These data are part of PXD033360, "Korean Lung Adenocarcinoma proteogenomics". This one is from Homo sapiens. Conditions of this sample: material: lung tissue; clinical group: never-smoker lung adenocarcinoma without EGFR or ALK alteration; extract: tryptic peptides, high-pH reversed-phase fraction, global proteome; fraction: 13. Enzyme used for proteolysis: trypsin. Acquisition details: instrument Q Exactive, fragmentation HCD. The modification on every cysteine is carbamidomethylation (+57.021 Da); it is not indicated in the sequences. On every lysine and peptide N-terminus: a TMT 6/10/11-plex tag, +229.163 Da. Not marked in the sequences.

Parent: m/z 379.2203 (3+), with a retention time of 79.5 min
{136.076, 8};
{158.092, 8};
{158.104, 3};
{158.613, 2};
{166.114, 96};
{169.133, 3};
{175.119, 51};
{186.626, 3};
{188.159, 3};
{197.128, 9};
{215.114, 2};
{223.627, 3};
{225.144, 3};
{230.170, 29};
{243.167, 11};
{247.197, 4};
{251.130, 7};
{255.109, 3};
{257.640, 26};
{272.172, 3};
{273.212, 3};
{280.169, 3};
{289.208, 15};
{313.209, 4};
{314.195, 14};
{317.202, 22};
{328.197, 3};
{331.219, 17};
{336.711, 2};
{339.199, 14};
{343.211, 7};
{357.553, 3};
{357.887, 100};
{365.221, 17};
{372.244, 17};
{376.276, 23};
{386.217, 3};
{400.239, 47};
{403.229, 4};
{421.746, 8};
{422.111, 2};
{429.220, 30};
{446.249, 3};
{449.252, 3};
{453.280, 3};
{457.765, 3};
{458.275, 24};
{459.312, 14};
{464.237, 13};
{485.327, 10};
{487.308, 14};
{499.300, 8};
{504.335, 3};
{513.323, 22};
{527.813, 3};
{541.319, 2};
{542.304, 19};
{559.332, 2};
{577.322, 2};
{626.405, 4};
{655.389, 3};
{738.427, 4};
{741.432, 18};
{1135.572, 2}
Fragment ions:
ion	m/z
y1-NH3	158.092
y2++	166.114
y1	175.119
y3-NH3++	215.114
y3++	223.627
tag ion	230.170
y4++	280.169
a1	289.208
y2-H2O	313.209
y2-NH3	314.195
b1	317.202
y5-NH3++	328.197
y2	331.219
y5++	336.711
precursor-CH4SO+++	357.887
b2-CH4SO	400.239
y3-NH3	429.220
y3	446.249
b2	464.237
b3-CH4SO	513.323
y4-H2O	541.319
y4-NH3	542.304
y4	559.332
b3	577.322
b4-CH4SO	626.405
y5-NH3	655.389
b5-CH4SO	741.432
Peptide matches:
1. SM(+15.99)IIDRR, 99%
Precursor error: +0.7 ppm
Share of listed intensity explained: 66%
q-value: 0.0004
From protein: Plectin (PLEC, Q15149)
Neutral mass: 1134.639 Da